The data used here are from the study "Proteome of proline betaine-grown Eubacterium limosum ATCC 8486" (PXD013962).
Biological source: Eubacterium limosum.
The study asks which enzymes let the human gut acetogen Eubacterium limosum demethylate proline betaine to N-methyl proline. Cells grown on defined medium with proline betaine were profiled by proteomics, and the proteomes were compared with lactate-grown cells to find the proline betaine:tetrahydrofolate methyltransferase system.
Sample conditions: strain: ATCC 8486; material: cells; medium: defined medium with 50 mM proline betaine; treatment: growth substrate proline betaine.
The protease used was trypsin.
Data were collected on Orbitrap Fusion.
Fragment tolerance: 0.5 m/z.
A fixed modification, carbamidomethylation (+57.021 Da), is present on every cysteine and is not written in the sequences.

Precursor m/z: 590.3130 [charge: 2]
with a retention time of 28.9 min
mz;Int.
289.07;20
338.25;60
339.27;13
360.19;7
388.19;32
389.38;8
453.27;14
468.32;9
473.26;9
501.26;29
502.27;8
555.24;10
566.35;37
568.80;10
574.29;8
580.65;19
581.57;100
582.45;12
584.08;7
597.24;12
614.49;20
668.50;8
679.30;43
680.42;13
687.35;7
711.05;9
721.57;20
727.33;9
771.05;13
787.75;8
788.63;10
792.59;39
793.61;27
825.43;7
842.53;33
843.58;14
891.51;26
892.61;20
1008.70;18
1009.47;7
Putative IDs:
1. CQVILLDYR - very high
Theoretical neutral mass: 1178.6118 Da
Precursor mass error: -0.3 ppm
Bond coverage: 6 of 8
Protein: Alpha/beta hydrolase (B2M23_19705, A0AAC9QY62)
Position in protein: 47-55
Taxon: Eubacterium limosum
Order taken from the database: C1-Q2, Y8-R9
Assigned peaks: 289.07 is b(2); 338.25 is y(2); 360.19 is a(3); 388.19 is b(3); 389.38 is b(3) M+1; 453.27 is y(3); 473.26 is a(4); 501.26 is b(4); 502.27 is b(4) M+1; 566.35 is y(4); 581.57 is precursor-H2O²⁺; 614.49 is b(5); 679.30 is y(5); 680.42 is y(5) M+1; 727.33 is b(6); 792.59 is y(6); 825.43 is b(7)-NH3; 842.53 is b(7); 843.58 is b(7) M+1; 891.51 is y(7)